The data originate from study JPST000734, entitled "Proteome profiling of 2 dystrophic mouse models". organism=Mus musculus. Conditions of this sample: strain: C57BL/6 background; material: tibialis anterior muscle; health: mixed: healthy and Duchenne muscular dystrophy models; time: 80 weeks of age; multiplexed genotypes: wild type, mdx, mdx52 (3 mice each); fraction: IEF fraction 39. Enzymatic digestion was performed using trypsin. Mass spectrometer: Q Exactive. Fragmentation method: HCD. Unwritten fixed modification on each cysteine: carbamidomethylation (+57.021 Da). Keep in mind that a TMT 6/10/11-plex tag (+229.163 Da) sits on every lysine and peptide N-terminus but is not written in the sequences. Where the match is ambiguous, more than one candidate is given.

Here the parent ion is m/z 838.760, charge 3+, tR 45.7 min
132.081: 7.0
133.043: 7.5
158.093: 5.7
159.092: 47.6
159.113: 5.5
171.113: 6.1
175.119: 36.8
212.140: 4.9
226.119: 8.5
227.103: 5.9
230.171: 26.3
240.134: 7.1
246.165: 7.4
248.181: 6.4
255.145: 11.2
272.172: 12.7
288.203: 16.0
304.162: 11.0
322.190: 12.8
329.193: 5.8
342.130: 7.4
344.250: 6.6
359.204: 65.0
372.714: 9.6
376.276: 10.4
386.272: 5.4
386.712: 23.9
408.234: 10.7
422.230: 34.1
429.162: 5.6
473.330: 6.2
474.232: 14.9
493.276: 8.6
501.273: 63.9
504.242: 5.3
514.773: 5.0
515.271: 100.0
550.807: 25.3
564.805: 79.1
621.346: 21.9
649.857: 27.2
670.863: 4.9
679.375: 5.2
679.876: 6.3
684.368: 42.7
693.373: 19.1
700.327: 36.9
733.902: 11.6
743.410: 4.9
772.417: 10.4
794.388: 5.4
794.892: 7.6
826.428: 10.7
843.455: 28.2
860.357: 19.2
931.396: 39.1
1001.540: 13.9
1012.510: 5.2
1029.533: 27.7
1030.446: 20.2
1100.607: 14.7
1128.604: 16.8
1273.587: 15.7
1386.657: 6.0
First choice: RQEEAWVIGSVVACPEDSPR
Match probability: 99%
Lower-ranked matches: -
Mods: only the fixed ones
Chemical formula: C105[13C]4H173N30[15N]O35S
Intensity explained: 75%
Backbone bonds with an ion: 16 of 19
Source protein: Trifunctional purine biosynthetic protein adenosine-3 (Gart, Q64737)
Location: 756-775
Organism: Mus musculus
Measured neutral mass: 2513.258 Da
Residues whose order the peaks leave open: Q2-E3, P15-E16
Peak identities: C(cam) immonium (133.04), y1-NH3 (158.09), W immonium (159.09), int(IG) (171.11), y1 (175.12), int(PE) (227.10), tag ion (230.17), y2-NH3 (255.15), y2 (272.17), b3^2+ (322.19), int(PED) (342.13), y3 (359.20), b1 (386.27), b4^2+ (386.71), b5^2+ (422.23), int(PEDS) (429.16), y4 (474.23), b6^2+ (515.27), b7^2+ (564.81), b8^2+ (621.35), b9^2+ (649.86), b10-H2O^2+ (684.37), b10^2+ (693.37), y6 (700.33), b11-H2O^2+ (733.90), b4 (772.42), b5-NH3 (826.43), b5 (843.46), y7 (860.36), y8 (931.40), a6 (1001.54), b6-NH3 (1012.51), b6 (1029.53), a7 (1100.61), b7 (1128.60), y12 (1273.59)